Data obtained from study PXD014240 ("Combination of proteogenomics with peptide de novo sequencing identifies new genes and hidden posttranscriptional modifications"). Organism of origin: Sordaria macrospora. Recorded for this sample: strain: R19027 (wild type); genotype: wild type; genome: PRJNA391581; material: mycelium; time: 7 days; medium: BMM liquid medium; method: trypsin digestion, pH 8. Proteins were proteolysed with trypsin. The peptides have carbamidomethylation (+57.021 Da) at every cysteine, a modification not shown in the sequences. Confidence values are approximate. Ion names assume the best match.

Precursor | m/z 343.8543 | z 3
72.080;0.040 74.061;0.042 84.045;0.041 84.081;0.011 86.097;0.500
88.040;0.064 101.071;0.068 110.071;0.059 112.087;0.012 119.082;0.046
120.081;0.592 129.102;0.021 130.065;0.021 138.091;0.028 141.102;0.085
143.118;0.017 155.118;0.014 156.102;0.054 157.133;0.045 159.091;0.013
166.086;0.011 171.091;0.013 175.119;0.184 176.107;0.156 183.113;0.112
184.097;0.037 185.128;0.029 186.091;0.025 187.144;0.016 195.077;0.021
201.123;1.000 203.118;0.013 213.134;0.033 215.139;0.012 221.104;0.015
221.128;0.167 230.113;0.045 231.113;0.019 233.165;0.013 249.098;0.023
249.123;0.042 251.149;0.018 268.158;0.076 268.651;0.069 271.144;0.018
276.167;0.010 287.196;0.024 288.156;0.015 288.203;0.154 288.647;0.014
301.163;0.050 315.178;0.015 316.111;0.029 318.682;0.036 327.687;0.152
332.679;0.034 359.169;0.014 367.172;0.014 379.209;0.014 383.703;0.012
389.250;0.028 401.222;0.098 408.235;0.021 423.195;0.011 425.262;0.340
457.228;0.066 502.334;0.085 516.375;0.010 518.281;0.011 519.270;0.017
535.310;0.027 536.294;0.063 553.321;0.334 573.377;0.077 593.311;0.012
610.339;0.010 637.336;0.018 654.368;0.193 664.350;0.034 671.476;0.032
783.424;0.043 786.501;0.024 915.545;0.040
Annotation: 74.06 = imm(T), 84.05 = imm(Q-NH3), 86.10 = imm(L/I), 88.04 = a1, 101.07 = imm(Q), 110.07 = imm(H), 112.09 = imm(R-NH3), 120.08 = imm(F), 175.12 = y1, 201.12 = a2, 213.13 = y3++, 221.13 = int. FT-CO, 230.11 = int. TQ, 231.11 = int. FT-H2O, 249.12 = int. FT, 251.15 = int. HL, 268.65 = y4-NH3++, 288.20 = y2, 318.68 = y5-H2O++, 327.69 = y5++, 367.17 = int. TQH, 379.21 = int. QHL, 401.22 = y6++, 408.24 = y3-NH3, 425.26 = y3, 535.31 = y4-H2O, 536.29 = y4-NH3, 553.32 = y4, 637.34 = y5-NH3, 654.37 = y5, 783.42 = y6-H2O
Best hit: DLFTQHLR (99%)
Mods: none; Chemical formula: C46H72N14O13; Monoisotopic mass: 1028.5403 Da; Precursor error: +0.7 ppm; Intensity explained: 73%; Backbone bonds with an ion: 6 of 7; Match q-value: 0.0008; From protein: C2H2-type domain-containing protein (SMACR_08333, A0A8S8ZIW4); Species: Sordaria macrospora; Observed mass: 1028.541 Da